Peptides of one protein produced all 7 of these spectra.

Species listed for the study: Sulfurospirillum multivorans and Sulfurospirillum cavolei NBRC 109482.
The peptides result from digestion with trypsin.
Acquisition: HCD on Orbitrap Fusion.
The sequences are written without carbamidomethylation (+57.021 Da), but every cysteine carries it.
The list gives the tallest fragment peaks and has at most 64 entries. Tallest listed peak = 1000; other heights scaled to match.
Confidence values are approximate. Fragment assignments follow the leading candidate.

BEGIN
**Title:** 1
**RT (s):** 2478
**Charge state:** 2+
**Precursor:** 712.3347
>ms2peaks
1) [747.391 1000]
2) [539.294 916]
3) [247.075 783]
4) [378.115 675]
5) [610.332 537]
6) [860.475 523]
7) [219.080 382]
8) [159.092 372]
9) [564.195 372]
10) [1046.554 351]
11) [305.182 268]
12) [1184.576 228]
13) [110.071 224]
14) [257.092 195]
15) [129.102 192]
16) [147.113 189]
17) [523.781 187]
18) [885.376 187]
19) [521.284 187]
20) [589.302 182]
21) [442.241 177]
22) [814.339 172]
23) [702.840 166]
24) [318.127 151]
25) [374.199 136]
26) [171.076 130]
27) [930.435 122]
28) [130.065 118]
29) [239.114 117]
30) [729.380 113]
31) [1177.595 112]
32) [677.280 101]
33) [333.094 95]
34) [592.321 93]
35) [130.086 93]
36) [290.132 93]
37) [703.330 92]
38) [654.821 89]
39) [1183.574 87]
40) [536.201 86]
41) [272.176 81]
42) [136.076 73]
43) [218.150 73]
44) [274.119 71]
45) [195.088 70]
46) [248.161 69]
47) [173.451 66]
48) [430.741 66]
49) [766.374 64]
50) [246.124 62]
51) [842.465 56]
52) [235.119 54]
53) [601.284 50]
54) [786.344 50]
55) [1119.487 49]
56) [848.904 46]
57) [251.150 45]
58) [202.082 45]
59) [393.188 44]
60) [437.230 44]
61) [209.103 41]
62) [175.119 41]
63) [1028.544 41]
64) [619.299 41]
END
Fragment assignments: {"y1": 147.113, "y2": 248.161, "y3": 305.182, "y4": 442.241, "y5": 539.294, "y6": 610.332, "y7": 747.391, "y7(2+)": 374.199, "y8": 860.475, "y8(2+)": 430.741, "y9": 1046.554, "y9(2+)": 523.781, "y10": 1177.595, "y10(2+)": 589.302, "y11(2+)": 654.821, "b2": 247.075, "b3": 378.115, "b4": 564.195, "b5": 677.280, "b6": 814.339, "b7": 885.376, "b9": 1119.487, "y1-H2O": 129.102, "y1-NH3": 130.086, "y5-H2O": 521.284, "y6-H2O": 592.321, "y7-H2O": 729.380, "y8-H2O": 842.465, "y9-H2O": 1028.544, "a2": 219.080, "a4": 536.201, "a6": 786.344, "p-H2O(2+)": 703.330, "internal HG": 195.088, "internal HA": 209.103, "internal PH": 235.119, "internal IH": 251.150, "internal MW-CO": 290.132, "internal MW": 318.127, "internal PHGT": 393.188, "internal WIH": 437.230, "immonium H": 110.071, "immonium W": 159.092}
Proposed peptide: DMMWIHAPHGTK
Estimated probability: 99%
Other contenders: none

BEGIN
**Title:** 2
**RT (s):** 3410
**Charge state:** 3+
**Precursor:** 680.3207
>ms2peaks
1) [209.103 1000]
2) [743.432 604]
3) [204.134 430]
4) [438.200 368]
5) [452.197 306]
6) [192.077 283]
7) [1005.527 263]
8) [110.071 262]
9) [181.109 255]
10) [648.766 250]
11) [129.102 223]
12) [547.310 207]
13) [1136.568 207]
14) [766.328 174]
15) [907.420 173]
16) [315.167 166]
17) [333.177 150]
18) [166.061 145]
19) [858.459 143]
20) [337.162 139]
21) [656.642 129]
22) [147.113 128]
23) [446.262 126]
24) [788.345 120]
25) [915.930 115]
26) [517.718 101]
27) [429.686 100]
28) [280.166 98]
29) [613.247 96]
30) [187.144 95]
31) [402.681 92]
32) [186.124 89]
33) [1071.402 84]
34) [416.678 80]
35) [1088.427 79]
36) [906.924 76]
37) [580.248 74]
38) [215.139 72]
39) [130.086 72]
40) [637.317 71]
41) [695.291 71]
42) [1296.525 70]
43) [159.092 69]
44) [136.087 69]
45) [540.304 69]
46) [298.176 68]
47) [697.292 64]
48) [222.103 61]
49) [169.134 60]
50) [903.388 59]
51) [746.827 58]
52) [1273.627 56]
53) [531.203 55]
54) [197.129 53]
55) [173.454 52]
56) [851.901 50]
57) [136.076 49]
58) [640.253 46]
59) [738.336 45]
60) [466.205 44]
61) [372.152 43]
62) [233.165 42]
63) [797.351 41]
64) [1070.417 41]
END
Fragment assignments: {"y1": 147.113, "y2": 204.134, "y3": 333.177, "y4": 446.262, "y5": 547.310, "y7": 743.432, "y8": 858.459, "y9": 1005.527, "y10": 1136.568, "y11": 1273.627, "y11(2+)": 637.317, "y14(2+)": 851.901, "y15(2+)": 915.930, "y16(3+)": 656.642, "b2": 209.103, "b3": 337.162, "b4": 466.205, "b5": 580.248, "b6": 766.328, "b7": 903.388, "b7(2+)": 452.197, "b8(2+)": 517.718, "b10": 1296.525, "b10(2+)": 648.766, "b11(2+)": 697.292, "b12(2+)": 746.827, "b13(2+)": 797.351, "y1-H2O": 129.102, "y1-NH3": 130.086, "y2-H2O": 186.124, "y3-H2O": 315.167, "y15-H2O(2+)": 906.924, "y15-NH3(2+)": 907.420, "b10-NH3(2+)": 640.253, "b13-H2O(2+)": 788.345, "a2": 181.109, "a6": 738.336, "internal PV-CO": 169.134, "internal TL-CO": 187.144, "internal PV": 197.129, "internal TL": 215.139, "internal PVT-H2O": 280.166, "internal PVT": 298.176, "internal QEN": 372.152, "internal HMFD": 531.203, "internal PVTLE": 540.304, "immonium H": 110.071, "immonium W": 159.092}
Proposed peptide: AHQENWHMFDPVTLEGK
Estimated probability: 99%
Other contenders: none

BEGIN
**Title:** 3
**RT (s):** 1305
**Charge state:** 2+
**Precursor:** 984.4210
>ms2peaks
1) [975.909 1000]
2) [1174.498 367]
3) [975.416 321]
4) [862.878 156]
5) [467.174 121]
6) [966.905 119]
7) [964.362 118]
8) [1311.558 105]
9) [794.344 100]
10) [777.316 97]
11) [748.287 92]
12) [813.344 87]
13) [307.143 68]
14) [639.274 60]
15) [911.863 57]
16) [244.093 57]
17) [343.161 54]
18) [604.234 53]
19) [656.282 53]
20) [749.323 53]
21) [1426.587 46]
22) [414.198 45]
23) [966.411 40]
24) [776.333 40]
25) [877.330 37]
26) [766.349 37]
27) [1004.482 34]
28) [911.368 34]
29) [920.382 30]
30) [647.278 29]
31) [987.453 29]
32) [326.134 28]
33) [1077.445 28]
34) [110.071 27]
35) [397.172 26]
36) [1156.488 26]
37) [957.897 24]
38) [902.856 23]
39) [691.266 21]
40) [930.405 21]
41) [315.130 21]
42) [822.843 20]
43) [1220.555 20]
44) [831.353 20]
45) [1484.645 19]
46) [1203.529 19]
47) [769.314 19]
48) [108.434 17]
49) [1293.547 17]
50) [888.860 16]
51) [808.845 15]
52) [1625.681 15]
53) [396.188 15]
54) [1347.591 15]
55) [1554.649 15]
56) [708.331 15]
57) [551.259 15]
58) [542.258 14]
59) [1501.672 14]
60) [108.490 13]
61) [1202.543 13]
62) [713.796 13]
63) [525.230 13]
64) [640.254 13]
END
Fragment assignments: {"y2": 307.143, "y3": 467.174, "y4": 604.234, "y5": 691.266, "y6": 748.287, "y7": 877.330, "y8": 964.362, "y9": 1077.445, "y10": 1174.498, "y11": 1311.558, "y11(2+)": 656.282, "y12": 1426.587, "y12(2+)": 713.796, "y13": 1554.649, "y14": 1625.681, "y14(2+)": 813.344, "y15(2+)": 862.878, "b2": 244.093, "b3": 343.161, "b4": 414.198, "b5": 542.258, "b7": 794.344, "b9": 1004.482, "b11": 1220.555, "b14": 1501.672, "b15(2+)": 831.353, "b16(2+)": 911.368, "y10-H2O": 1156.488, "y11-H2O": 1293.547, "y11-H2O(2+)": 647.278, "y13-NH3(2+)": 769.314, "b3-NH3": 326.134, "b4-H2O": 396.188, "b4-NH3": 397.172, "b5-NH3": 525.230, "b6-H2O": 639.274, "b6-NH3": 640.254, "b7-H2O": 776.333, "b7-NH3": 777.316, "b9-NH3": 987.453, "b11-H2O": 1202.543, "b11-NH3": 1203.529, "b13-NH3": 1347.591, "b14-NH3": 1484.645, "b15-NH3(2+)": 822.843, "b16-NH3(2+)": 902.856, "a7": 766.349, "p-H2O(2+)": 975.416, "p-NH3(2+)": 975.909, "internal AQD": 315.130, "immonium H": 110.071, "b16(2+) iso1": 911.863}
Proposed peptide: QDVAQDHPISEGSHCCK
Estimated probability: 99%
Other contenders: none

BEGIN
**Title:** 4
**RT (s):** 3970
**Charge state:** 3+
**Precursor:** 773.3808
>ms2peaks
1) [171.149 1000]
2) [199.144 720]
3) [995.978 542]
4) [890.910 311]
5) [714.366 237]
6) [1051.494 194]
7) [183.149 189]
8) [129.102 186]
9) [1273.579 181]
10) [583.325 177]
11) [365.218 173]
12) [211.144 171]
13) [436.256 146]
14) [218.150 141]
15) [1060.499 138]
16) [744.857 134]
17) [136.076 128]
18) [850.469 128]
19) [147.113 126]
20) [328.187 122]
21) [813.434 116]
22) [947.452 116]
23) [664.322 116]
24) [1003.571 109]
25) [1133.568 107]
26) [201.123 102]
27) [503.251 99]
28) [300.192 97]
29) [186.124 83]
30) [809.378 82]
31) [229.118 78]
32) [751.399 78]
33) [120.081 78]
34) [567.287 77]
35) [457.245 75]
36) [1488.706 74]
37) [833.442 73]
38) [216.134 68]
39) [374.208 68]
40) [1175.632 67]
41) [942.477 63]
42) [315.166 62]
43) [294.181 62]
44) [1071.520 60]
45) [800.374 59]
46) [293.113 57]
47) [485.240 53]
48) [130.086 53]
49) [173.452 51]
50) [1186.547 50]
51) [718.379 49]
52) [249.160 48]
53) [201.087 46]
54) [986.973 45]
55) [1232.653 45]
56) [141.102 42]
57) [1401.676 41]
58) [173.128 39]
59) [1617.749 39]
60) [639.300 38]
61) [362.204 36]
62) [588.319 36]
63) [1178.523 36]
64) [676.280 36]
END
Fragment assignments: {"y1": 147.113, "y2": 218.150, "y3": 365.218, "y4": 436.256, "y5": 583.325, "y6": 714.366, "y7": 813.434, "y8": 942.477, "y9": 1071.520, "y10": 1186.547, "y11": 1273.579, "y12": 1401.676, "y13": 1488.706, "y13(2+)": 744.857, "y14": 1617.749, "y14(2+)": 809.378, "y15(2+)": 890.910, "y16(2+)": 947.452, "y17(2+)": 995.978, "y17(3+)": 664.322, "y18(2+)": 1060.499, "b2": 199.144, "b3": 328.187, "y1-H2O": 129.102, "y1-NH3": 130.086, "y2-NH3": 201.123, "y14-H2O(2+)": 800.374, "y17-H2O(2+)": 986.973, "y18-H2O(2+)": 1051.494, "a2": 171.149, "a3": 300.192, "internal PL-CO": 183.149, "internal PL": 211.144, "internal SK": 216.134, "internal VE": 229.118, "internal YE": 293.113, "internal PLY": 374.208, "internal EPLY": 503.251, "internal PLYESK": 718.379, "immonium F": 120.081, "immonium Y": 136.076}
Proposed peptide: VVEPLYESKSDEEVMFAFAK
Estimated probability: 99%
Other contenders: none

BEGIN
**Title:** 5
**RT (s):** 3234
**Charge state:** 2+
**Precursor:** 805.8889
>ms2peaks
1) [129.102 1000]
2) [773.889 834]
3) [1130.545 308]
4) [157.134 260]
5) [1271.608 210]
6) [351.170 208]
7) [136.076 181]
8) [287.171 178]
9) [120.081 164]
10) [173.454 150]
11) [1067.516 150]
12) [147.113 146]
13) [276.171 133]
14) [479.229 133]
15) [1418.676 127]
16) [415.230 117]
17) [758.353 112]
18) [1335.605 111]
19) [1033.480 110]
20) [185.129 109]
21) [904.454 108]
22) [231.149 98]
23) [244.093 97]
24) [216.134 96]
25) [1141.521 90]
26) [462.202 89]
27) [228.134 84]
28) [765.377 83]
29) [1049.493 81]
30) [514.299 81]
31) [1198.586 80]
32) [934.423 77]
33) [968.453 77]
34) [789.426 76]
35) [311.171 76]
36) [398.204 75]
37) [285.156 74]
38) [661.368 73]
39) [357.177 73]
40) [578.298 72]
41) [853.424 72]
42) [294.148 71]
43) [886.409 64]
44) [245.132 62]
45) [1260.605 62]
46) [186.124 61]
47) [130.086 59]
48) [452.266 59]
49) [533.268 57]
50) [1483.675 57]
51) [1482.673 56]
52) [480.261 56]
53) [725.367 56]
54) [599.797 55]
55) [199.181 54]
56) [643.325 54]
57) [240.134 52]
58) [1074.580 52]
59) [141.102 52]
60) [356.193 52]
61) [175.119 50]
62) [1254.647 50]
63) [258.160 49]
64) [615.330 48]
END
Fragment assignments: {"y1": 147.113, "y2": 294.148, "y3": 351.170, "y4": 479.229, "y5": 578.298, "y6": 725.367, "y7": 853.424, "y8": 968.453, "y11": 1335.605, "y12": 1482.673, "b2": 276.171, "b4": 480.261, "b5": 643.325, "b6": 758.353, "b7": 886.409, "b8": 1033.480, "b10": 1260.605, "y1-H2O": 129.102, "y1-NH3": 130.086, "y3-CH4SO": 287.171, "y4-CH4SO": 415.230, "y4-NH3": 462.202, "y5-CH4SO": 514.299, "y6-CH4SO": 661.368, "y7-CH4SO": 789.426, "y8-CH4SO": 904.454, "y9-CH4SO": 1067.516, "y11-CH4SO": 1271.608, "y12-CH4SO": 1418.676, "b2-H2O": 258.160, "a4": 452.266, "a5": 615.330, "p-CH4SO(2+)": 773.889, "internal VQG": 285.156, "immonium F": 120.081, "immonium Y": 136.076, "y12 iso1": 1483.675}
Proposed peptide: KFGFYDQFVQGM(ox)K
Estimated probability: 99%
Other contenders: none

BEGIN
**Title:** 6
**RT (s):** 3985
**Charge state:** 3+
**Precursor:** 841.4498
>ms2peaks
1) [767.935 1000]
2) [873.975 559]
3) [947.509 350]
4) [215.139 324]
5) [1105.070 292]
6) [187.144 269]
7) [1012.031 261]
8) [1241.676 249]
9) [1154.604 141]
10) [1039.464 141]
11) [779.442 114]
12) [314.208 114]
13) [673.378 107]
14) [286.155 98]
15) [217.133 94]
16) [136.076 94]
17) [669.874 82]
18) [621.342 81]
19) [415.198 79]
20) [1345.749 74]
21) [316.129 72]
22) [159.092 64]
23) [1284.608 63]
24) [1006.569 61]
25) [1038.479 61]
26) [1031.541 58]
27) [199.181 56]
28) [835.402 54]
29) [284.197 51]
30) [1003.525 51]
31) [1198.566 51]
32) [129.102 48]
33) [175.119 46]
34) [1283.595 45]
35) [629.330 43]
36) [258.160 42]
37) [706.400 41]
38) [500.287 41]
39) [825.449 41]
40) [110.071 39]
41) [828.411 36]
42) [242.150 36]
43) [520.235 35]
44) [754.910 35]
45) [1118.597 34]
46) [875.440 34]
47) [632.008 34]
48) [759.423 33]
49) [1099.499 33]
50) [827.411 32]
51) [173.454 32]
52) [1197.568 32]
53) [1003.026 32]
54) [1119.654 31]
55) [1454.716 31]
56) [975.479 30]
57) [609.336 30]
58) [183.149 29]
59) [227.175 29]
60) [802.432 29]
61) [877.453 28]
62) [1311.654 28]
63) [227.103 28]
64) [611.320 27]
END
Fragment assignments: {"y1": 175.119, "y6": 706.400, "y10(2+)": 621.342, "y11(2+)": 669.874, "y13(2+)": 767.935, "y14(2+)": 825.449, "y15(2+)": 873.975, "y16(2+)": 947.509, "y17(2+)": 1012.031, "y18(2+)": 1105.070, "y19(2+)": 1154.604, "b2": 215.139, "b3": 314.208, "b4": 500.287, "b5": 629.330, "y13-NH3(2+)": 759.423, "y17-H2O(2+)": 1003.026, "y17-NH3(2+)": 1003.525, "b5-H2O": 611.320, "a2": 187.144, "internal EP": 227.103, "internal VW-CO": 258.160, "internal VW": 286.155, "internal WE": 316.129, "internal VWE": 415.198, "immonium H": 110.071, "immonium W": 159.092}
Proposed peptide: TIVWEFPDPVPLHREPIHSPR
Estimated probability: 99%
Other contenders: none
Probable second peptide in the scan: SSYPELNIGIATVYR [z=2] - y5 609.336, y7 779.442, y9 1006.569, y10 1119.654, y12 1345.749

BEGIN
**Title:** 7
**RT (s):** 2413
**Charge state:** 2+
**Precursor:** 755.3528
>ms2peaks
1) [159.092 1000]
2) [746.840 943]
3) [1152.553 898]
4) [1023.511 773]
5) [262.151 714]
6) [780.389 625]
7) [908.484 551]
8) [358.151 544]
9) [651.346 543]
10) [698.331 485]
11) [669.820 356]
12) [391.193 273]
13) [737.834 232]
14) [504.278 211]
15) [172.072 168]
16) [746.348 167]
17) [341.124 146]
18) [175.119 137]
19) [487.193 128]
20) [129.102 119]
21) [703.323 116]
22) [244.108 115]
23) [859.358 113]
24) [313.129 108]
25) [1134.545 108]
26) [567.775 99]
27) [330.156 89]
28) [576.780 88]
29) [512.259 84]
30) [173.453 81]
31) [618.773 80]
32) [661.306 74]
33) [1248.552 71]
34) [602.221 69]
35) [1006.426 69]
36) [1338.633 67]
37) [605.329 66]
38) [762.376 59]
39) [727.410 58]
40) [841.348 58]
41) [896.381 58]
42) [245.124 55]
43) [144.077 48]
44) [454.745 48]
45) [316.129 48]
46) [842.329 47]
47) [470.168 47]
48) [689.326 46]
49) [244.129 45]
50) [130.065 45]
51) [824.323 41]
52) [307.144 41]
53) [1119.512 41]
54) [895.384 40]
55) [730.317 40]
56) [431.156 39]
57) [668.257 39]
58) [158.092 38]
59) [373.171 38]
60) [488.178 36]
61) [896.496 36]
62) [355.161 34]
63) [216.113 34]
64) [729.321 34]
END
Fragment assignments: {"y1": 175.119, "y2": 262.151, "y3": 391.193, "y4": 504.278, "y5": 651.346, "y6": 780.389, "y7": 908.484, "y7(2+)": 454.745, "y8": 1023.511, "y8(2+)": 512.259, "y9": 1152.553, "y9(2+)": 576.780, "y10": 1338.633, "y10(2+)": 669.820, "y11(2+)": 698.331, "b2": 172.072, "b3": 358.151, "b4": 487.193, "b5": 602.221, "b6": 730.317, "b7": 859.358, "b8": 1006.426, "b9": 1119.512, "b10": 1248.552, "y1-NH3": 158.092, "y2-NH3": 245.124, "y6-H2O": 762.376, "y9-H2O": 1134.545, "y9-H2O(2+)": 567.775, "y10-NH3(2+)": 661.306, "y11-H2O(2+)": 689.326, "b3-NH3": 341.124, "b4-NH3": 470.168, "b7-H2O": 841.348, "b7-NH3": 842.329, "a2": 144.077, "a3": 330.156, "p-H2O(2+)": 746.348, "p-NH3(2+)": 746.840, "internal GW-CO": 216.113, "internal GW": 244.108, "internal DK": 244.129, "internal WE": 316.129, "internal EDK-H2O": 355.161, "internal EDK": 373.171, "internal WED": 431.156, "internal GWED": 488.178, "immonium W": 159.092}
Proposed peptide: NGWEDKEFIESR
Estimated probability: 99%
Other contenders: none

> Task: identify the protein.
Formate dehydrogenase, catalytic subunit alpha FdhA (fdhA3, A0AA86AQU3, Sulfurospirillum multivorans).

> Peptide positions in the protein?
QDVAQDHPISEGSHCCK (83-99), NGWEDKEFIESR (285-296), VVEPLYESKSDEEVMFAFAK (537-556), KFGFYDQFVQGMK (557-569), AHQENWHMFDPVTLEGK (613-629), TIVWEFPDPVPLHREPIHSPR (753-773), DMMWIHAPHGTK (859-870).

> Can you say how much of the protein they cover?
112 out of 945 residues (12%).